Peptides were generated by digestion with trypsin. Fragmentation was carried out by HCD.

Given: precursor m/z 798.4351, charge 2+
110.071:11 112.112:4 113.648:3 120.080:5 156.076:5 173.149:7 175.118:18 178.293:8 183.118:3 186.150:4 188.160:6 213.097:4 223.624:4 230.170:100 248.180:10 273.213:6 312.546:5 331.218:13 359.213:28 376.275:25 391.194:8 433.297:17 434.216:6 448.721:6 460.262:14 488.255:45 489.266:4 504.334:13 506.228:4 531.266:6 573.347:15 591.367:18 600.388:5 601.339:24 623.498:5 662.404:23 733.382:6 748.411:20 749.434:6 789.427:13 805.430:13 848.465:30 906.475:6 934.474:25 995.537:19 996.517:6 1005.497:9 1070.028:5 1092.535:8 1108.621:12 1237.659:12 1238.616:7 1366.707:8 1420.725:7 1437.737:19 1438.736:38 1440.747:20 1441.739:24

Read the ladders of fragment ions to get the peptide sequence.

Precursor m/z = 798.4351, charge = 2+, neutral mass = 1594.856 Da.

y series, C-terminal residue first, counted from water plus a proton (19.018):
y1 376.275: +357.257 = K(+229.16)
y2 433.297: +57.022 = G
y3 504.334: +71.037 = A
y4 591.367: +87.033 = S
y5 662.404: +71.037 = A
y 848.465: +186.061 = a gap, perhaps W, or A + D, or E + G
y 995.537: +147.072 = F
y 1108.621: +113.084 = L/I
y 1237.659: +129.038 = E
From: last y ion; to: whole peptide (MH+); difference: 358.20 = E with the terminal +229.16

b series, reading in from the N-terminus, initial value a proton (1.007):
b1 359.213: +358.206 = E with the terminal +229.16
b2 488.255: +129.042 = E
b3 601.339: +113.084 = L/I
b4 748.411: +147.072 = F
b5 805.430: +57.019 = G
b6 934.474: +129.044 = E
b7 1005.497: +71.023 = A
b8 1092.535: +87.038 = S
Last b -> MH+ - H2O (whole peptide): 485.32 = a gap, perhaps K(+229.16) + Q

Calculated mass 1594.861 Da; matched peptide [TMT6plex]-EELFGEASAGK[TMT6plex]. Note that the steps do not separate L from I.

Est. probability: 99%
Identified fragments: 120.080 (immonium F); 230.170 (cleaved tag); 331.218 (a1); 359.213 (b1); 376.275 (y1); 433.297 (y2); 460.262 (a2); 488.255 (b2); 489.266 (y8-H2O++); 504.334 (y3); 573.347 (a3); 591.367 (y4); 601.339 (b3); 662.404 (y5); 748.411 (b4); 789.427 (precursor-H2O++); 805.430 (b5); 848.465 (y7); 906.475 (a6); 934.474 (b6); 995.537 (y8); 1005.497 (b7); 1092.535 (b8); 1108.621 (y9); 1237.659 (y10)